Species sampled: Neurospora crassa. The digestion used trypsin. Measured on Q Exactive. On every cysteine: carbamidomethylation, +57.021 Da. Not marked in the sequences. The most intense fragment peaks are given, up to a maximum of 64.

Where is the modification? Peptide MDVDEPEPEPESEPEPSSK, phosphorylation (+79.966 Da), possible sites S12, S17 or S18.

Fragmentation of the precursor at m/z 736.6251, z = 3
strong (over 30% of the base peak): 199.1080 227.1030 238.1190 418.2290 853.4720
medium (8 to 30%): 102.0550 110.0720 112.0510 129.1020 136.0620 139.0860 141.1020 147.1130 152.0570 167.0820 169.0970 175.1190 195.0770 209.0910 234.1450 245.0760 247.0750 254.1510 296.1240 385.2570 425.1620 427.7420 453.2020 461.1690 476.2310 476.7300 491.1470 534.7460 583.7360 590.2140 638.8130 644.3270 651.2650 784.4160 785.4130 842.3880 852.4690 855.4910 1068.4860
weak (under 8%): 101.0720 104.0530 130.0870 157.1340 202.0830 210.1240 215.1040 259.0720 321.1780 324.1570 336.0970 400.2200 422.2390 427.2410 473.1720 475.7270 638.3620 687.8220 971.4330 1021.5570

The fragment evidence, y3 at 321.1780, y4 at 418.2290 and y6 at 644.3270, agrees with S12 but not with S17. With the modification on S12 there is a fit to y2 at 234.1450, y4 at 418.2290 and y6 at 644.3270; with it on S18 there is not. The modified residue is S12: MDVDEPEPEPES[Phospho]EPEPSSK.

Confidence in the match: secure, 99%
Matched peaks: 147.11 (y1), 234.15 (y2), 321.18 (y3), 418.23 (y4), 644.33 (y6), 583.74 (y10++), 247.08 (b2), 461.17 (b4), 590.21 (b5), 129.10 (y1-H2O), 130.09 (y1-NH3), 400.22 (y4-H2O), 842.39 (y8-H3PO4), 971.43 (y9-H3PO4), 1068.49 (y10-H3PO4), 534.75 (y10-H3PO4++), 324.16 (int. PEP), 453.20 (int. EPEP), 102.06 (Imm-E), 104.05 (Imm-M)